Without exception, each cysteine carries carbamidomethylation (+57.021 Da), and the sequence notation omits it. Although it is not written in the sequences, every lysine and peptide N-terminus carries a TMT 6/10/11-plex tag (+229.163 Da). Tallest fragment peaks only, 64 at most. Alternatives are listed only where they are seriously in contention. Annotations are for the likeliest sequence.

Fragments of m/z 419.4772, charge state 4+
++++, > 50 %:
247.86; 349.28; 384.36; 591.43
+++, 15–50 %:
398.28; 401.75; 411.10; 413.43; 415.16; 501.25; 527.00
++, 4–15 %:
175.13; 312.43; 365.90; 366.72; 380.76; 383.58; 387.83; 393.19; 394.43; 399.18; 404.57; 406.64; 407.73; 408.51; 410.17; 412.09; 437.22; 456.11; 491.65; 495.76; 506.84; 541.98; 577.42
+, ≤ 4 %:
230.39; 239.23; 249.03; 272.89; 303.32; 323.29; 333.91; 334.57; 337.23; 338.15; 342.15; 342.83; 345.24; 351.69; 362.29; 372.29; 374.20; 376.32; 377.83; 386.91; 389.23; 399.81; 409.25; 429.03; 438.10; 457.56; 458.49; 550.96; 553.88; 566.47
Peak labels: y(1) (175.13) | y(3)++ (247.86) | b(5)-NH3++ or b(5)-H2O++ (393.19) | b(5)++ (401.75) | p-H2O++++ (415.16) | b(7)++ (527.00) | b(8)++ (591.43)
Candidate sequences:
#1 ASREEIHEYRR, very strong, 99%
Mods: only the fixed ones
Chemical formula: C68[13C]4H116N23[15N]O22
Theoretical neutral mass: 1673.8801 Da
Mass error: -0.2 ppm
Matched intensity: 33%
Backbone bonds with an ion: 4 of 10
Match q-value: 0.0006
Precursor neutral mass: 1673.880 Da

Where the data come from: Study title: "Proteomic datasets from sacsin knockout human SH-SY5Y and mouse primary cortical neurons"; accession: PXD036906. The sample material stems from Mus musculus. Digestion was done with trypsin. Fragment ions were generated by CID. Low-resolution MS/MS; allow 0.5 m/z on fragment masses.